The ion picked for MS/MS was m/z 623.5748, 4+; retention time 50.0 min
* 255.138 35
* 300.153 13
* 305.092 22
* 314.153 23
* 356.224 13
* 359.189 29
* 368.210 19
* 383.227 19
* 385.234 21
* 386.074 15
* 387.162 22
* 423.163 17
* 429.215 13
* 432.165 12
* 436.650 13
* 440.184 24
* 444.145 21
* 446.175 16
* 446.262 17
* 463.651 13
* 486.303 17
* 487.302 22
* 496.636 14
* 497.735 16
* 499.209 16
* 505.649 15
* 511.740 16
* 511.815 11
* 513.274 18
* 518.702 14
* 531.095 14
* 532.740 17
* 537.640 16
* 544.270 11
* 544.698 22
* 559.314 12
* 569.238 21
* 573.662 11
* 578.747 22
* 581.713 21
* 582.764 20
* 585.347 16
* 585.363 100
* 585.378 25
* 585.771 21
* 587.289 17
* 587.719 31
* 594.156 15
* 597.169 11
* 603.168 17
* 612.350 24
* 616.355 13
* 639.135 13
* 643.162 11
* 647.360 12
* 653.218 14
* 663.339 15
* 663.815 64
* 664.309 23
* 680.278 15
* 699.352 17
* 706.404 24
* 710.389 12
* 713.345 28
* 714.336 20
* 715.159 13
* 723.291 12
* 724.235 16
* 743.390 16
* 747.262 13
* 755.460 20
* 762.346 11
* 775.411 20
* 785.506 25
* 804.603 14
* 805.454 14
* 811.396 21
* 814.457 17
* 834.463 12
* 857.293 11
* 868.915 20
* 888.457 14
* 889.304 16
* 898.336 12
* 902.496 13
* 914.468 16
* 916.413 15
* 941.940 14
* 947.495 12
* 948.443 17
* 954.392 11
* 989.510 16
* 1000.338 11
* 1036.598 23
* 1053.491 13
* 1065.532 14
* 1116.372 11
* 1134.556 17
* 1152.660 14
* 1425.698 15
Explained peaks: 486.303 -> y4, 585.378 -> y5 +V, 755.460 -> y7 +VA, 300.153 -> b3 +VAE, 663.815 -> b12++, 1425.698 -> b13 +V, 713.345 -> b13++, 811.396 -> b15++ +PV, 868.915 -> b16++ +D, 255.138 -> y2-NH3
Sequence: VAEEGDKPSHLYVPVDVAVTLPR
Confidence in the match: very likely, 90%
Modifications: none
Theoretical neutral mass: 2490.3118 Da
Error: -16.7 ppm
Matched intensity: 14%
Cleavages seen: 7 of 22
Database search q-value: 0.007

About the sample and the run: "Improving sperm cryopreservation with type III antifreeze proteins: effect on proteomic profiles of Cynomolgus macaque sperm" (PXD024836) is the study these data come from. Sample details: organism: Macaca fascicularis; material: sperm. Enzyme used for proteolysis: trypsin. Mass spectrometer: timsTOF Pro.